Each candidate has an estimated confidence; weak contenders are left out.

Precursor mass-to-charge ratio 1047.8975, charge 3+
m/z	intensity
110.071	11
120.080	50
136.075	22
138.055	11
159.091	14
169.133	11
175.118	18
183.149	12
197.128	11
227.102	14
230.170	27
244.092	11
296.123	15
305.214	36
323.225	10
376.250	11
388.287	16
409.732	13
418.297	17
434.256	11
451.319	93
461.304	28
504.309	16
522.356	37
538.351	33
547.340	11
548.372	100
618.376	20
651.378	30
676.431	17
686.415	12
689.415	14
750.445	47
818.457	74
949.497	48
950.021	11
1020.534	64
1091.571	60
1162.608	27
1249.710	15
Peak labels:
451.319 → y1 +K[TMTpro]
548.372 → y2 +P
676.431 → y4 +GA
1249.710 → y9
434.256 → b1 +[TMTpro]-E
547.340 → b2 +L
618.376 → b3 +A
689.415 → b4 +A
818.457 → b5 +E
949.497 → b6 +M
1020.534 → b7 +A
1091.571 → b8 +A
1162.608 → b9 +A
227.102 → PE internal
244.092 → NE internal
120.080 → imm. F
305.214 → cleaved tag
Peptide call: [TMTpro]-ELAAEMAAAFLNENLPESIFGAPK[TMTpro] 0.99
Modified residues: a TMTpro tag on the N-terminus and a TMTpro tag on K24
Intensity explained: 61%
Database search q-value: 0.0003

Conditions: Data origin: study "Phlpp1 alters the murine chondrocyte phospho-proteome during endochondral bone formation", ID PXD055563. The sample was obtained from Mus musculus. Peptides were generated by digestion with trypsin. Spectra from Orbitrap Fusion Lumos.